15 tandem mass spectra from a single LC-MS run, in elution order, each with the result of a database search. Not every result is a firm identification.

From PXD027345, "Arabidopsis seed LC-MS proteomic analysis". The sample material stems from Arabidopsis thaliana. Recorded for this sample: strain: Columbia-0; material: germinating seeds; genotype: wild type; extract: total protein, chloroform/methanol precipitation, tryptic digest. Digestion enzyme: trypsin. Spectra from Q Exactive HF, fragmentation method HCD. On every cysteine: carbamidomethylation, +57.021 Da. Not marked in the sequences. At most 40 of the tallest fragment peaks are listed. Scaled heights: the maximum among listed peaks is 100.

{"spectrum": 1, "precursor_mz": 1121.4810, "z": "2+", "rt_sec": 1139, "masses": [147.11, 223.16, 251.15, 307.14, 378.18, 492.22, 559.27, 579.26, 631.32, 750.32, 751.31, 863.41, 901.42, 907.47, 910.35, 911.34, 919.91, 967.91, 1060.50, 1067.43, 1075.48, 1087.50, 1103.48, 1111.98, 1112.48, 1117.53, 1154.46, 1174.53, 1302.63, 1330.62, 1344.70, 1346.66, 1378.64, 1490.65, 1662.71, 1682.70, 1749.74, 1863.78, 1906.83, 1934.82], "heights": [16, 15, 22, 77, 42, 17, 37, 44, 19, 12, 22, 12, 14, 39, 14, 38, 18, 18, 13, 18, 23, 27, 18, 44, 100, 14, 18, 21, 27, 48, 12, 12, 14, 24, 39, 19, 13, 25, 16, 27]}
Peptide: LCERPSGTWSGVCGN[+0.9840]SNACK as its M+1 isotope
Certainty: probable
Labelled peaks: {"y1 +K": 147.11, "y2 +C": 307.14, "y3 +A": 378.18, "y4 +N": 492.22, "y5 +S": 579.26, "y7 +GN[+0.9840]": 751.31, "y8 +C": 911.34, "y10 +GV": 1067.43, "y11 +S": 1154.46, "y16": 1682.70, "y17++ +R": 919.91, "b4": 559.27, "b8": 901.42, "b9 +W": 1087.50, "b10 +S": 1174.53, "b12 +GV": 1330.62, "b13 +C": 1490.65, "b15 +GN[+0.9840]": 1662.71, "b16 +S": 1749.74, "b17 +N": 1863.78, "b18 +A": 1934.82, "b18++": 967.91, "a12": 1302.63, "a18": 1906.83, "p-H2O++": 1111.98, "p-NH3++": 1112.48}

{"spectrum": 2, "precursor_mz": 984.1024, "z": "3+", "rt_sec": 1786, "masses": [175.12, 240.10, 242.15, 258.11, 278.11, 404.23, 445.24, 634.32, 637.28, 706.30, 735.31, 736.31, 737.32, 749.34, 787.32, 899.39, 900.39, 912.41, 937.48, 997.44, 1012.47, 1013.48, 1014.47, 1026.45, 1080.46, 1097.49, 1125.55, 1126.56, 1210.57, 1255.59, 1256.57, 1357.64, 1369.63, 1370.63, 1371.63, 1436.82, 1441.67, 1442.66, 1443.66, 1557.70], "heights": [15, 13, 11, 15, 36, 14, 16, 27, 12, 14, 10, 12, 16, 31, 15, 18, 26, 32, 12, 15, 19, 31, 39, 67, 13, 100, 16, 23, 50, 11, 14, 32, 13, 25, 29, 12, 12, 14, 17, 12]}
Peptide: QQAHVYSAESGDCSAFLANYDTESAAR as its M+2 isotope
Certainty: probable
Labelled peaks: {"y1 +R": 175.12, "y4 +SAA": 404.23, "y6 +TE": 634.32, "y7 +D": 749.34, "y8 +Y": 912.41, "y9 +N": 1026.45, "y10 +A": 1097.49, "y11 +L": 1210.57, "y12 +F": 1357.64, "b9": 1014.47, "b12++ +SGD": 637.28, "y10-NH3": 1080.46, "b2-NH3": 240.10, "b9-NH3": 997.44, "b15-H2O++": 787.32, "NY internal": 278.11}

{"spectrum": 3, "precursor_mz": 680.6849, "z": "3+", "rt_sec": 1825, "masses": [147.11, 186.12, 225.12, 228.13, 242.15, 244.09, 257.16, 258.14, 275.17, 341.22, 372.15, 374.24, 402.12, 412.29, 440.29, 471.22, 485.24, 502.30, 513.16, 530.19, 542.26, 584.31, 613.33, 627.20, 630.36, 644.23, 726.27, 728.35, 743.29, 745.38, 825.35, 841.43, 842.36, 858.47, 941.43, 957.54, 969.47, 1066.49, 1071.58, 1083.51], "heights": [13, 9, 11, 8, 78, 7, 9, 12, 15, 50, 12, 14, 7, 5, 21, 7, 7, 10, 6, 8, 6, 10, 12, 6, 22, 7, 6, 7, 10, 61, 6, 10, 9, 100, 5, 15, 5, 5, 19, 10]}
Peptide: IQVVNDN[+0.9840]GQNVLDQQVQK
Certainty: probable
Alternative assignments: IQVVN[+0.9840]DNGQNVLDQQVQK - unlikely
The peaks do not settle the modification site.
Labelled peaks for the leading candidate: {"y1 +K": 147.11, "y2 +Q": 275.17, "y3 +V": 374.24, "y4 +Q": 502.30, "y5 +Q": 630.36, "y6 +D": 745.38, "y7 +L": 858.47, "y8 +V": 957.54, "y9 +N": 1071.58, "b2 +IQ": 242.15, "b3 +V": 341.22, "b4 +V": 440.29, "b9": 969.47, "b10 +N": 1083.51, "y2-H2O": 257.16, "y2-NH3": 258.14, "y5-NH3": 613.33, "y6-NH3": 728.35, "b2-NH3": 225.12, "b10-NH3": 1066.49, "a4": 412.29, "QV internal": 228.13, "DQ internal": 244.09, "DQQ internal": 372.15, "NDN[+0.9840]G internal": 402.12, "DQQV internal": 471.22, "LDQQ internal": 485.24}

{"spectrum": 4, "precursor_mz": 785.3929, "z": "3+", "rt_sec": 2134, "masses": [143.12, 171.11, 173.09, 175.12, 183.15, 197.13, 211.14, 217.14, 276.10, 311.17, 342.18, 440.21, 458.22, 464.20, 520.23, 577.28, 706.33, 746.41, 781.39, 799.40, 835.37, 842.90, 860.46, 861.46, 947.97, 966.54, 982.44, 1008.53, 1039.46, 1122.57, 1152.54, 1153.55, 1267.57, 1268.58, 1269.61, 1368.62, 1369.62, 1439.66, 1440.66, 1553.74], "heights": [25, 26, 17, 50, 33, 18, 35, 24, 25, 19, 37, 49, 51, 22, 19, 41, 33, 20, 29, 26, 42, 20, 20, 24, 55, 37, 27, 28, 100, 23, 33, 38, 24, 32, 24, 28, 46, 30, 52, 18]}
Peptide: EAKEPIMIATDLGFEENCKR as its M+3 isotope
Certainty: confident
Labelled peaks: {"y1 +R": 175.12, "y4 +NCK": 577.28, "y5 +E": 706.33, "y6 +E": 835.37, "y7 +F": 982.44, "y8 +G": 1039.46, "y8++": 520.23, "y9 +L": 1152.54, "y10 +D": 1267.57, "y11 +T": 1368.62, "y12 +A": 1439.66, "b4": 458.22, "b7 +PIM": 799.40, "b3-H2O": 311.17, "b4-H2O": 440.21, "b7-H2O": 781.39, "a2": 173.09, "LG-CO internal": 143.12, "LG internal": 171.11, "PI-CO internal": 183.15, "PI internal": 211.14, "PIM internal": 342.18, "y9 isotope": 1153.55, "y10 isotope": 1268.58, "y11 isotope": 1369.62, "y12 isotope": 1440.66}

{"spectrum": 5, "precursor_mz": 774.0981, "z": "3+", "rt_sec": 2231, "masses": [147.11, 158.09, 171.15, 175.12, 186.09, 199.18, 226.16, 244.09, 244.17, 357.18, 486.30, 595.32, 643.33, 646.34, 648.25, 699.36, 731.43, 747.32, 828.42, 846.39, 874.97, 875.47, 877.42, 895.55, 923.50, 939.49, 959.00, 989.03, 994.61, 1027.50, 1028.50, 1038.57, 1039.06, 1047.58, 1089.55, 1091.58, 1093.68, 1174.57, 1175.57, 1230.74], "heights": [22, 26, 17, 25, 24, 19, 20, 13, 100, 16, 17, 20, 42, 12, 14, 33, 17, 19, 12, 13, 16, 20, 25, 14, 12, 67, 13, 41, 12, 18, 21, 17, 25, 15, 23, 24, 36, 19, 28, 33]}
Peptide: RLTIPVTNVVHPEYEEVVPK as its M+1 isotope
Certainty: probable
Labelled peaks: {"y1 +K": 147.11, "y2 +P": 244.17, "y9": 1089.55, "b9": 994.61, "b10 +V": 1093.68, "b11 +H": 1230.74, "b15++": 874.97, "b16++ +E": 939.49, "b17++ +V": 989.03, "b18++ +V": 1038.57, "y2-H2O": 226.16, "PEYEE internal": 648.25, "b15++ isotope": 875.47, "b18++ isotope": 1039.06}

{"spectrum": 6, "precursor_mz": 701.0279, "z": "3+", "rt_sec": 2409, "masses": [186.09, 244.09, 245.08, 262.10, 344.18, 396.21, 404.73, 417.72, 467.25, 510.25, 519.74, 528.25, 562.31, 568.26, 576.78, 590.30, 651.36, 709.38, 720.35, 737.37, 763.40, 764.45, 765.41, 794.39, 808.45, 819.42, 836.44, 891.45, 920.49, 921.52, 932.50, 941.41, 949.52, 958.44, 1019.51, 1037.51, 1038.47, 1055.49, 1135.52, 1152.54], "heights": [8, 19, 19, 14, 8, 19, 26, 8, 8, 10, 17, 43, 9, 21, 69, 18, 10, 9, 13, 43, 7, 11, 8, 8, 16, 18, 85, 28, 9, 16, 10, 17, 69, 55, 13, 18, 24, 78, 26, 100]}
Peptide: ANGPLHFVIPPPREWQQD
Certainty: probable
Labelled peaks: {"y2 +QD": 262.10, "y7": 958.44, "y8 +P": 1055.49, "y8++": 528.25, "y9 +P": 1152.54, "y9++": 576.78, "b2 +AN": 186.09, "b6": 590.30, "b7 +F": 737.37, "b8 +V": 836.44, "b9 +I": 949.52, "b16++": 920.49, "y2-H2O": 244.09, "y2-NH3": 245.08, "y7-NH3": 941.41, "y8-NH3": 1038.47, "y8-NH3++": 519.74, "y9-NH3": 1135.52, "y9-NH3++": 568.26, "b7-NH3": 720.35, "b8-NH3": 819.42, "b9-NH3": 932.50, "a6": 562.31, "a7": 709.38, "a8": 808.45, "PPREWQ internal": 794.39}

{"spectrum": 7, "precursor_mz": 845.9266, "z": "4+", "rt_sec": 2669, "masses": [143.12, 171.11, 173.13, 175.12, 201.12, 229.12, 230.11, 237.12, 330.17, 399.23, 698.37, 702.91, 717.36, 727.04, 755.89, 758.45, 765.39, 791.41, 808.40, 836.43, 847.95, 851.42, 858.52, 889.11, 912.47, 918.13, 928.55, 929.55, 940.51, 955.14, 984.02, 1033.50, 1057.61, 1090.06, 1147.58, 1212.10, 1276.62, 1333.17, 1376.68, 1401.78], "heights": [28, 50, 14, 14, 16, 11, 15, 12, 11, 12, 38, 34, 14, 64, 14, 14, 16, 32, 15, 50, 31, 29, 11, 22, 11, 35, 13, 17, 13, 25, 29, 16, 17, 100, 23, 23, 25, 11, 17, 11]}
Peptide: VALDTQSLEEDPDSGKLADFSPLTNYRIER as its M+1 isotope
Certainty: confident
Labelled peaks: {"y1 +R": 175.12, "y11++": 698.37, "y12++ +D": 755.89, "y13++ +A": 791.41, "y14++ +L": 847.95, "y16++ +GK": 940.51, "y17++ +S": 984.02, "y19++ +PD": 1090.06, "y19+++": 727.04, "y20++ +D": 1147.58, "y20+++": 765.39, "y21++ +E": 1212.10, "y21+++": 808.40, "y22++ +E": 1276.62, "y22+++": 851.42, "y23++ +L": 1333.17, "y23+++": 889.11, "y24++ +S": 1376.68, "y24+++": 918.13, "b2 +VA": 171.11, "b4 +LD": 399.23, "a2": 143.12, "SL-CO internal": 173.13, "SL internal": 201.12, "LD internal": 229.12, "TQ internal": 230.11, "LDT internal": 330.17}

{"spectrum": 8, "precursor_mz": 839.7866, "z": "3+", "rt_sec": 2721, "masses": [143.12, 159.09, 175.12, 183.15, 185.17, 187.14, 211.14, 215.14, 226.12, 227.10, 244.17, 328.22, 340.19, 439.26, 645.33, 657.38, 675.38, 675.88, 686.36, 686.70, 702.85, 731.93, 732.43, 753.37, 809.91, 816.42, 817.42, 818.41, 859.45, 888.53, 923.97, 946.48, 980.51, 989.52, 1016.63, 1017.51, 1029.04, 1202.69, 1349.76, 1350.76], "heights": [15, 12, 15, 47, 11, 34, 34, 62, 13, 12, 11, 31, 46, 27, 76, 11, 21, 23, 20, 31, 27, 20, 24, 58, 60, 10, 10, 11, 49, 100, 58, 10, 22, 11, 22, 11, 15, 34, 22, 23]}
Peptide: IRGYADAAQAPELFTTTPALAIPK as its M+2 isotope
Certainty: unlikely
Alternative assignments: TVFLFEFPFYSRNLPQEKVR - unlikely
The fragments do not clearly separate these candidates.
Labelled peaks for the leading candidate: {"y2 +PK": 244.17, "b8": 818.41, "b9 +Q": 946.48, "b10 +A": 1017.51, "a10": 989.52}

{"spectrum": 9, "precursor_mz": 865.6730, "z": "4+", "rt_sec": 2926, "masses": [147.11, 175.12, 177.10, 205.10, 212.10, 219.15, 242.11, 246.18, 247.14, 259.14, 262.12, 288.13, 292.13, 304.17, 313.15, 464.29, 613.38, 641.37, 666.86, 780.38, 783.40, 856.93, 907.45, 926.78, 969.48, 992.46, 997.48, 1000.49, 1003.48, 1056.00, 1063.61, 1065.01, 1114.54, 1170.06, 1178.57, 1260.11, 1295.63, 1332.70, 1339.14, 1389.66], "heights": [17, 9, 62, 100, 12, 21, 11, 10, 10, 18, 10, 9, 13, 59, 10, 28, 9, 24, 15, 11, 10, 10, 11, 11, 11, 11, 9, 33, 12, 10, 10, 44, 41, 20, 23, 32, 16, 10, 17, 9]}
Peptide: GFVFGTATSAYQVEGETHQDGRGPSIWDAFVK as its M+2 isotope
Certainty: confident
Labelled peaks: {"y1 +K": 147.11, "y2 +V": 246.18, "y4 +AF": 464.29, "y12": 1332.70, "y12++": 666.86, "y15++ +HQD": 856.93, "y16++ +T": 907.45, "y18++ +GE": 1000.49, "y19++ +E": 1065.01, "y20++ +V": 1114.54, "y21++ +Q": 1178.57, "y22++ +Y": 1260.11, "y23++ +A": 1295.63, "y24++ +S": 1339.14, "y25++ +T": 1389.66, "y25+++": 926.78, "b2 +GF": 205.10, "b3 +V": 304.17, "y19-H2O++": 1056.00, "y21-NH3++": 1170.06, "a2": 177.10, "FV-CO internal": 219.15, "GPS internal": 242.11, "FV internal": 247.14, "YQ internal": 292.13}

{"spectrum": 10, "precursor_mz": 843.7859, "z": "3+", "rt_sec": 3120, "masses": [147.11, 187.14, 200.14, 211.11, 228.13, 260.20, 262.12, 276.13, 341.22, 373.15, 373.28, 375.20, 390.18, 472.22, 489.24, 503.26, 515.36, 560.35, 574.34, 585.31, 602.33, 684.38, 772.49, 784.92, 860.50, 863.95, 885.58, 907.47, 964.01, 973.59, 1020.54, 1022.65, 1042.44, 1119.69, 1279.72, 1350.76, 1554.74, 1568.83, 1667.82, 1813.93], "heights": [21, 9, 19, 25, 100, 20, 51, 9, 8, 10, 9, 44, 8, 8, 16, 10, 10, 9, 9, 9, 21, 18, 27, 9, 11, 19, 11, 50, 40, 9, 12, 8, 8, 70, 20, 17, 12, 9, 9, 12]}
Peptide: VQFNIISGTSMACPHISGIAALIK as its M+1 isotope
Certainty: confident
Labelled peaks: {"y1 +K": 147.11, "y2 +I": 260.20, "y3 +L": 373.28, "y3++": 187.14, "y5 +AA": 515.36, "y8 +SGI": 772.49, "y9 +I": 885.58, "y11 +PH": 1119.69, "y11++": 560.35, "y12 +C": 1279.72, "y13 +A": 1350.76, "y15 +SM": 1568.83, "y15++": 784.92, "y17++ +GT": 863.95, "y18 +S": 1813.93, "y18++": 907.47, "y19++ +I": 964.01, "b2 +VQ": 228.13, "b3 +F": 375.20, "b4 +N": 489.24, "b5 +I": 602.33, "b2-NH3": 211.11, "b4-NH3": 472.22, "a2": 200.14, "a5": 574.34, "FN internal": 262.12, "QF internal": 276.13, "NII internal": 341.22, "QFN internal": 390.18, "QFNI internal": 503.26}

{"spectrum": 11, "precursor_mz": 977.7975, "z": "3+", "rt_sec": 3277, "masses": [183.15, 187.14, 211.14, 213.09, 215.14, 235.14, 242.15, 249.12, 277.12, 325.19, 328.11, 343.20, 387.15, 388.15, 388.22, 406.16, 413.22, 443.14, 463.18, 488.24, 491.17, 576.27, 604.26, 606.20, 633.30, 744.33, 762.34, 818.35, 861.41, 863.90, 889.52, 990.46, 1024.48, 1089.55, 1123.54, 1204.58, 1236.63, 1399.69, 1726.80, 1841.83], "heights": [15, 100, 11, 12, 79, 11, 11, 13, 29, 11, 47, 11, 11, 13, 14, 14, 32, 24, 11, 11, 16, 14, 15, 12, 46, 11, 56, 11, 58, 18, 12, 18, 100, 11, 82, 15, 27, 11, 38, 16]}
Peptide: TLLGAEEFEVDPDDYIVYVEGYHEK as its M+1 isotope
Certainty: confident
Labelled peaks: {"y3 +HEK": 413.22, "y4 +Y": 576.27, "y5 +G": 633.30, "y6 +E": 762.34, "y7 +V": 861.41, "y8 +Y": 1024.48, "y9 +V": 1123.54, "y10 +I": 1236.63, "y11 +Y": 1399.69, "y14 +PDD": 1726.80, "y14++": 863.90, "y15 +D": 1841.83, "b2 +TL": 215.14, "b10": 1089.55, "b11 +D": 1204.58, "y6-H2O": 744.33, "a2": 187.14, "DP internal": 213.09, "LGA internal": 242.15, "EF-CO internal": 249.12, "EF internal": 277.12, "DPD internal": 328.11, "GAEE internal": 387.15, "EEF-H2O internal": 388.15, "EEF internal": 406.16, "DPDD internal": 443.14, "PDDYI internal": 604.26}

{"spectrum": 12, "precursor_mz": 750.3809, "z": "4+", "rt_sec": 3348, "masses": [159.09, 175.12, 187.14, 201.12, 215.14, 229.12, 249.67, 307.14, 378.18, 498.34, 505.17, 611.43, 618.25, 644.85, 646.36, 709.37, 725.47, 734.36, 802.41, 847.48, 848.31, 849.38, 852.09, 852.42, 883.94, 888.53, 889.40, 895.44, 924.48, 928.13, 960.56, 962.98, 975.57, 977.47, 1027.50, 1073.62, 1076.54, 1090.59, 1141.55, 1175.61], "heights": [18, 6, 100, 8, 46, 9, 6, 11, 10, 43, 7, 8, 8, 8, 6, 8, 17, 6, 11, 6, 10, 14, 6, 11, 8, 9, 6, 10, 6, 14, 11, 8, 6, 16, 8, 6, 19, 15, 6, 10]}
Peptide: TLVESGKDIESAYWELVVKDIQDACK as its M+2 isotope
Certainty: confident
Labelled peaks: {"y2 +CK": 307.14, "y3 +A": 378.18, "y7": 849.38, "y8 +K": 977.47, "y9 +V": 1076.54, "y10 +V": 1175.61, "y11++ +L": 644.85, "y12++ +E": 709.37, "y13++ +W": 802.41, "y14++ +Y": 883.94, "y16++ +SA": 962.98, "y17++ +E": 1027.50, "y19++ +DI": 1141.55, "y22+++ +SGK": 852.09, "y24+++ +VE": 928.13, "b2 +TL": 215.14, "a2": 187.14, "VE-CO internal": 201.12, "VE internal": 229.12, "immonium W": 159.09, "y22+++ isotope": 852.42}

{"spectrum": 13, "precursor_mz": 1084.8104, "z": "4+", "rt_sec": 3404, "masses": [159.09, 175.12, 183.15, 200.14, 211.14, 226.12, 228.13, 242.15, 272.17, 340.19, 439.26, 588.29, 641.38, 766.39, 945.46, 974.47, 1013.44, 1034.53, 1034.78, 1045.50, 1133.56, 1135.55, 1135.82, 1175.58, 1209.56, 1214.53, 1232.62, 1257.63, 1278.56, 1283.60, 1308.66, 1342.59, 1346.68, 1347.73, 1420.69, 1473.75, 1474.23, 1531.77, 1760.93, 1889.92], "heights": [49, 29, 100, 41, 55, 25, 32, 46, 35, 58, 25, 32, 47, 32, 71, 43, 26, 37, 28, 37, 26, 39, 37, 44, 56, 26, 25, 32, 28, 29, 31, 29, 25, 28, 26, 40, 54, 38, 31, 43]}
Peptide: ISPIEVDAVLLTHPDVSQGVAFGVPDEKYGEEINCAVIPR as its M+2 isotope
Certainty: possible
Labelled peaks: {"y1 +R": 175.12, "y2 +P": 272.17, "y11": 1257.63, "y12 +Y": 1420.69, "y16": 1889.92, "y16++": 945.46, "y34+++": 1232.62, "y36+++ +EV": 1308.66, "y13-NH3": 1531.77, "y13-NH3++": 766.39, "GVA internal": 228.13, "PIE internal": 340.19, "PIEV internal": 439.26}

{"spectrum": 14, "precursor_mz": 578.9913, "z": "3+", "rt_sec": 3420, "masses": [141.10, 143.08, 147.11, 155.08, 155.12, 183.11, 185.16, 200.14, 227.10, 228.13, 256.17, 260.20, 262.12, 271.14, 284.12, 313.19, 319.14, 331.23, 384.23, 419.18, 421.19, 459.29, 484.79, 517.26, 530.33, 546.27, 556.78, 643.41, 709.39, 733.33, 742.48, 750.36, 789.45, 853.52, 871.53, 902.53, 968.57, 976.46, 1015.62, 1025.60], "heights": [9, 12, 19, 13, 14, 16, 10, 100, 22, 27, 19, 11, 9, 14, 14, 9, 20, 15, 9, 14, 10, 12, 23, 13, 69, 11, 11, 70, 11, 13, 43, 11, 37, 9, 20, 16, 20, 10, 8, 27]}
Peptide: no reliable match

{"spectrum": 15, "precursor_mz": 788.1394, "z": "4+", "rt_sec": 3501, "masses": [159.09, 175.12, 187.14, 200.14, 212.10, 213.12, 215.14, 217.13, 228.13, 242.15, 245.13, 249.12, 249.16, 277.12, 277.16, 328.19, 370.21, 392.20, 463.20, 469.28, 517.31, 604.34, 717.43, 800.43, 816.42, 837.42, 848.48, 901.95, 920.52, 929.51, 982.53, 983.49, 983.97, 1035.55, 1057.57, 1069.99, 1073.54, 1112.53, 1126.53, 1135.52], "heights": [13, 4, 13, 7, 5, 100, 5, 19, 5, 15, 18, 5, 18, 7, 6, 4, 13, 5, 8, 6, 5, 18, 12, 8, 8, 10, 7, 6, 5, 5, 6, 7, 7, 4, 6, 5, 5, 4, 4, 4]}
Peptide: IDVLINNAAEQ[+0.9840]YESSTIEEIDEPRLER as its M+2 isotope
Certainty: unlikely
Alternative assignments: IDVLIN[+0.9840]NAAEQYESSTIEEIDEPRLER as its M+2 isotope - unlikely; IDVLINN[+0.9840]AAEQYESSTIEEIDEPRLER as its M+2 isotope - unlikely
Labelled peaks for the leading candidate: {"y1 +R": 175.12, "y14++": 837.42, "y15++ +E": 901.95, "y16++ +Y": 983.49, "y18++ +EQ[+0.9840]": 1112.53, "b3 +IDV": 328.19, "b10-H2O": 1035.55}